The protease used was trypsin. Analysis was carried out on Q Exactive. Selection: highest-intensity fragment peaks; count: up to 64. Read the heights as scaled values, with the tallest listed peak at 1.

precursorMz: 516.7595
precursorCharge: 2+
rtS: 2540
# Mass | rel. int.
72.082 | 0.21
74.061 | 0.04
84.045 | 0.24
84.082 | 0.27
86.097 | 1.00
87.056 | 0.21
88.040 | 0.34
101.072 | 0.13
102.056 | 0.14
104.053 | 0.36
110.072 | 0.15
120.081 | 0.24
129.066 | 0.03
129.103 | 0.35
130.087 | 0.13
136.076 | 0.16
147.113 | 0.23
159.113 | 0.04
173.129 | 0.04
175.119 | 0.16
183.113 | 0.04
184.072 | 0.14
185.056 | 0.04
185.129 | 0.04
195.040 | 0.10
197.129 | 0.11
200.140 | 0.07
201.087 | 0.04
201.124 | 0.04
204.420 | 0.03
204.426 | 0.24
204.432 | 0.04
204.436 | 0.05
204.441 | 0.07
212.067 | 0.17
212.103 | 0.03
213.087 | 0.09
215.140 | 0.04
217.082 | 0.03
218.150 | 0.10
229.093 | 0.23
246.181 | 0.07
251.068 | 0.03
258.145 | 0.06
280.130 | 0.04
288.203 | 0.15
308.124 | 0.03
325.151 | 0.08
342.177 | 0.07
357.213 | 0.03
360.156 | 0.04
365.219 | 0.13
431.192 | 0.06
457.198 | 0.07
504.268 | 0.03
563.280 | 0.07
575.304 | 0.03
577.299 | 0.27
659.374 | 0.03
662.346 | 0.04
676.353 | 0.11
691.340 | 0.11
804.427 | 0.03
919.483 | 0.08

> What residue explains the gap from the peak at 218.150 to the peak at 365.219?
They sit 147.069 apart, and that matches phenylalanine (F) (residue mass 147.068).

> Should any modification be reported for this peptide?
Modifications to report: none.

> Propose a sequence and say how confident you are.
NNLNPDFAK
Estimated probability: 0.99

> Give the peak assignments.
84.082: immonium K-NH3, 86.097: immonium L/I, 87.056: a1, 88.040: immonium D, 120.081: immonium F, 129.103: y1-H2O, 130.087: y1-NH3, 147.113: y1, 200.140: y2-H2O, 201.124: y2-NH3, 212.067: b2-NH3, 218.150: y2, 229.093: b2, 325.151: b3-NH3, 342.177: b3, 360.156: internal PDF, 365.219: y3, 431.192: internal PDFA, 577.299: y5, 691.340: y6, 804.427: y7

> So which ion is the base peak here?
The peak at m/z 86.097 is the ion immonium L/I, which here means the immonium ion of leucine or isoleucine.

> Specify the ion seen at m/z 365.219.
The signal at m/z 365.219 is annotated y3: the last 3 residues (FAK), charge 1+.

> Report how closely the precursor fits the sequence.
From the calculated m/z, 516.7591, an error of +0.8 ppm follows.